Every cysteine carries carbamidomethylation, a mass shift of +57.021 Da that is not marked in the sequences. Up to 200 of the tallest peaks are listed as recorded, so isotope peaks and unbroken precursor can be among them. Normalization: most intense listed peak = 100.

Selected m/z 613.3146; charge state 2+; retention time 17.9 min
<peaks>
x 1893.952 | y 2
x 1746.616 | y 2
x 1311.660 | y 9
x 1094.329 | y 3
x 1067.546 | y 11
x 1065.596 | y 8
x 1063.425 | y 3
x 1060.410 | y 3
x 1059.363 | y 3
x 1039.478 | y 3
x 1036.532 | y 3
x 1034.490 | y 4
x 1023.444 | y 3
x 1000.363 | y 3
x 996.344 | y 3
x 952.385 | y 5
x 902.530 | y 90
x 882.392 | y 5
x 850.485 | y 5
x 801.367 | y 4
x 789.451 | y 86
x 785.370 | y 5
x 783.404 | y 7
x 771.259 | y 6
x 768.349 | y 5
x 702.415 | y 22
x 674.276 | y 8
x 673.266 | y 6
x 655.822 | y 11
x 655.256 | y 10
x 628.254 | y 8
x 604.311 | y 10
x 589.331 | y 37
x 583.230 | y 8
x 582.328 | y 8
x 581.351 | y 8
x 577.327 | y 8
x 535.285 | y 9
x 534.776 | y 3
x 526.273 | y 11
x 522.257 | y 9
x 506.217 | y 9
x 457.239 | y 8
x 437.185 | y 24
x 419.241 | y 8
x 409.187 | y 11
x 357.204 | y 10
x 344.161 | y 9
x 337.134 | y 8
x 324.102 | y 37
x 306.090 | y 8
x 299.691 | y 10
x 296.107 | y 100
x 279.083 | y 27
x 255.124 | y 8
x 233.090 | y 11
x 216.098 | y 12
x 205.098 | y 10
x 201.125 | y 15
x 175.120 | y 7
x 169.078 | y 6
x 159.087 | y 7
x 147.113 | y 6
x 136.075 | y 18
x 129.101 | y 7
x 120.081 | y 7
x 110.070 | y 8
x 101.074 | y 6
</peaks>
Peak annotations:
mz,ion
147.113,y1 +K
589.331,y5
702.415,y6 +L
789.451,y7 +S
902.530,y8 +I
1065.596,y9 +Y
324.102,b2 +CY
437.185,b3 +I
129.101,y1-H2O
306.090,b2-H2O
296.107,a2
409.187,a3
604.311,precursor-H2O++
201.125,int IS
216.098,int SQ
457.239,int LSQQ
136.075,immonium Y
Peptide candidates:
#1 CYISLSQQVK - high, 99%
Modifications: only the fixed ones
Elemental formula: C53H88N14O17S
Theoretical neutral mass: 1224.6173 Da
Mass error: -2.1 ppm
Matched intensity: 58%
Bonds covered: 6 of 9
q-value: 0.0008
Neutral mass: 1224.615 Da
Residues the ladder does not order: S6-V9

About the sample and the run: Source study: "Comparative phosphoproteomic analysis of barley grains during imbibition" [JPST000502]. Conditions of this sample: organism: Hordeum vulgare; strain: Golden Promise; material: embryo; extract: phosphopeptide enrichment (HAMMOC, titania). Proteins were proteolysed with trypsin. The measurements were made on TripleTOF 5600.